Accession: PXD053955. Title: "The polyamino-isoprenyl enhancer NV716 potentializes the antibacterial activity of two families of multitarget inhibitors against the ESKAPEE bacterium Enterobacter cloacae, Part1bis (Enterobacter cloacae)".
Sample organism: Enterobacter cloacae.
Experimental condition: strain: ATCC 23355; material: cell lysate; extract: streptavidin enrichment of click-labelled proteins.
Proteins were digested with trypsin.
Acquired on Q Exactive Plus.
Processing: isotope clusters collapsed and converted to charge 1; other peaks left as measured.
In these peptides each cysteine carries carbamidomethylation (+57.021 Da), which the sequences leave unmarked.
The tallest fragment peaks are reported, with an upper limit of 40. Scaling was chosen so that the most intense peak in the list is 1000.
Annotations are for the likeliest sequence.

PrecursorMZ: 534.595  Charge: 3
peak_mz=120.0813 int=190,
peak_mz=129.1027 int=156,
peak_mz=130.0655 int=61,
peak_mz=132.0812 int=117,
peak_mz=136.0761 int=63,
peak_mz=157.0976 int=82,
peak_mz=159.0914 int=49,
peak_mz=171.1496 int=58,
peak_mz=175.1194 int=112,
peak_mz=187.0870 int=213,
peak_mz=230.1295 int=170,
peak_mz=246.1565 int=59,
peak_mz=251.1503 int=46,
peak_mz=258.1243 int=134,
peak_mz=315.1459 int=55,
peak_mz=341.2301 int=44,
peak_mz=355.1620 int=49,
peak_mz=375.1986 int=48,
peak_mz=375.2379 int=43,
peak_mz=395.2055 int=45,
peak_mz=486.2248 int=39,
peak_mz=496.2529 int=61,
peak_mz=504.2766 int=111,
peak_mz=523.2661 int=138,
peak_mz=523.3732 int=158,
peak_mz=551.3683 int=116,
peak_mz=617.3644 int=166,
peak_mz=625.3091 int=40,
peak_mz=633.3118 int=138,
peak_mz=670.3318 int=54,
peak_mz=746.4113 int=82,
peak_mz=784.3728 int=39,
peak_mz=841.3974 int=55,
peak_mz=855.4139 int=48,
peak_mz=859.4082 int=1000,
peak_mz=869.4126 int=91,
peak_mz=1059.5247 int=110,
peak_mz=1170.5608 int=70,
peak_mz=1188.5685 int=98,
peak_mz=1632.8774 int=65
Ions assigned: y1 (175.1194), y3 (395.2055), y4 (496.2529), y5 (633.3118), y7 (859.4082), y9 (1059.5247), y10 (1188.5685), b2 (258.1243), b3 (315.1459), y7-H2O (841.3974), y10-H2O (1170.5608), a2 (230.1295), internal GV-CO (129.1027), internal GV (157.0976), imm. Y (136.0761), imm. W (159.0914)
Assignment: AWGVESLPEHTGYR (very strong)
Observed mass: 1600.763 Da
Stretches of unproven order: A1-W2, S6-L7, P8-E9, G12-Y13